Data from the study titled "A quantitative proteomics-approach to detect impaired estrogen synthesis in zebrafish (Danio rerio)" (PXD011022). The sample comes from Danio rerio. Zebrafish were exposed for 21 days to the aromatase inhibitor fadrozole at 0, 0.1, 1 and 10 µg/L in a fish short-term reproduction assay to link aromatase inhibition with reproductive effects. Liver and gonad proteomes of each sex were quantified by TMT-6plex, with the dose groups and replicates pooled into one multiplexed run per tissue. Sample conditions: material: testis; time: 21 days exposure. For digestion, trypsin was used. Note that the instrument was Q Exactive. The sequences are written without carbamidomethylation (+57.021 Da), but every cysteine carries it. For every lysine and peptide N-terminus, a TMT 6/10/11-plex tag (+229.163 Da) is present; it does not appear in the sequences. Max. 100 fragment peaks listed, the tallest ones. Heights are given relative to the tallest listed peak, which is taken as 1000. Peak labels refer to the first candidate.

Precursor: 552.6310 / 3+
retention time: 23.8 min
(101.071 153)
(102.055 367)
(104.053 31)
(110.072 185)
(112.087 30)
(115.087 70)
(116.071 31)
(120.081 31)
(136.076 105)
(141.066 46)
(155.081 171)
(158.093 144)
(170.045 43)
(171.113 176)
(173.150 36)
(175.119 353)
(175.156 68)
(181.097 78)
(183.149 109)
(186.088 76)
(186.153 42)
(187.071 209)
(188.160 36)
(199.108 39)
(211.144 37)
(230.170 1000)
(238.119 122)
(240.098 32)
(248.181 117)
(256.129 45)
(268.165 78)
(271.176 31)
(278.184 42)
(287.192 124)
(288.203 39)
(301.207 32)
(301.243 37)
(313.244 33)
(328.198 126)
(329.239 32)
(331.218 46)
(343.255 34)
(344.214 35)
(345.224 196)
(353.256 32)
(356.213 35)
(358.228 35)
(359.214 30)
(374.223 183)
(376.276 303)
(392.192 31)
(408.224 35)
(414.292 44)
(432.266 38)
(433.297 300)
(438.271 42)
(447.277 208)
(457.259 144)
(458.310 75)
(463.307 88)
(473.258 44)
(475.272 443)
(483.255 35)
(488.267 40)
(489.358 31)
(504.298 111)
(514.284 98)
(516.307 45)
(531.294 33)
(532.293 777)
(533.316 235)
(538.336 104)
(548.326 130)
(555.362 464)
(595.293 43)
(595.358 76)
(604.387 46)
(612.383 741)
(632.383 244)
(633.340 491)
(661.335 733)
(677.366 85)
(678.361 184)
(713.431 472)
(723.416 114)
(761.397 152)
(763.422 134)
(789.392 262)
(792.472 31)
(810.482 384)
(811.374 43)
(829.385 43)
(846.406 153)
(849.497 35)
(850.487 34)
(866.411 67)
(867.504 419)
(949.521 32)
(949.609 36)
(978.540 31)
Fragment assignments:
- 175.119: y1
- 288.203: y2
- 345.224: y3
- 458.310: y4
- 555.362: y5
- 278.184: y5++
- 612.383: y6
- 713.431: y7
- 810.482: y8
- 867.504: y9
- 287.192: b1
- 374.223: b2
- 475.272: b3
- 532.293: b4
- 661.335: b5
- 789.392: b6
- 158.093: y1-NH3
- 271.176: y2-NH3
- 328.198: y3-NH3
- 538.336: y5-NH3
- 595.358: y6-NH3
- 792.472: y8-H2O
- 849.497: y9-H2O
- 978.540: y10-NH3
- 356.213: b2-H2O
- 457.259: b3-H2O
- 514.284: b4-H2O
- 829.385: b7-NH3
- 447.277: a3
- 504.298: a4
- 633.340: a5
- 761.397: a6
- 155.081: internal-GP
- 171.113: internal-LG
- 181.097: internal-PT-H2O
- 183.149: internal-PL-CO
- 186.088: internal-QG
- 187.071: internal-GE
- 199.108: internal-PT
- 211.144: internal-PL
- 238.119: internal-GPT-H2O
- 256.129: internal-GPT
- 268.165: internal-GPL
- 101.071: Imm-Q
- 102.055: Imm-E
- 112.087: Imm-R-NH3
- 230.170: whole tag
Match: GSTGEQGPTGPLGLR (confidence 0.99)
Modified residues: only the fixed ones
Molecular formula: C67[13C]4H119N20[15N]O24
Monoisotopic mass: 1654.8841 Da
Explained intensity: 72%
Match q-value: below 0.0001